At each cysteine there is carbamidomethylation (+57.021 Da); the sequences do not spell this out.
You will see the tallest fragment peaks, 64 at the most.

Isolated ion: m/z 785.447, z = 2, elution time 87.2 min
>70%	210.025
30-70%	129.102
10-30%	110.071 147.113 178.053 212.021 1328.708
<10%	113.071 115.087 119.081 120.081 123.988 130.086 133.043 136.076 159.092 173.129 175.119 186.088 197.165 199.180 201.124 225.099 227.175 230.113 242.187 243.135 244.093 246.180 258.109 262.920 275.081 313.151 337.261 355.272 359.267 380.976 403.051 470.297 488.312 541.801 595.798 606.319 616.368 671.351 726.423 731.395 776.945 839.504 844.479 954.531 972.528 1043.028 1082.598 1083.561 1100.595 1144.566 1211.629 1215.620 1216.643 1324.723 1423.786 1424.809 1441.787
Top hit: KLLDQQLDQELVK, probability 0.99
Mods: none | Molecular formula: C69H120N18O23 | Intensity explained: 41% | From protein: Involucrin (IVL, P07476) | Taxon: Homo sapiens | Order not shown by the fragments: none
Matched peaks: 147.113 -> y1; 246.180 -> y2; 359.267 -> y3; 488.312 -> y4; 616.368 -> y5; 731.395 -> y6; 844.479 -> y7; 972.528 -> y8; 1100.595 -> y9; 1215.620 -> y10; 1328.708 -> y11; 1441.787 -> y12; 242.187 -> b2; 355.272 -> b3; 470.297 -> b4; 726.423 -> b6; 839.504 -> b7; 954.531 -> b8; 1082.598 -> b9; 541.801 -> b9 2+; 1211.629 -> b10; 606.319 -> b10 2+; 1324.723 -> b11; 1423.786 -> b12; 129.102 -> y1-H2O; 130.086 -> y1-NH3; 1083.561 -> y9-NH3; 337.261 -> b3-H2O; 776.945 -> precursor-NH3 2+

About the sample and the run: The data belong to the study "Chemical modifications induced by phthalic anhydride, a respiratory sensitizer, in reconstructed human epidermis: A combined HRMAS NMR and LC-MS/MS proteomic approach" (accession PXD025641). Sample from Homo sapiens. Experimental condition: material: reconstructed human epidermis. Proteins were subjected to digestion with trypsin. For these measurements the instrument was Q Exactive HF.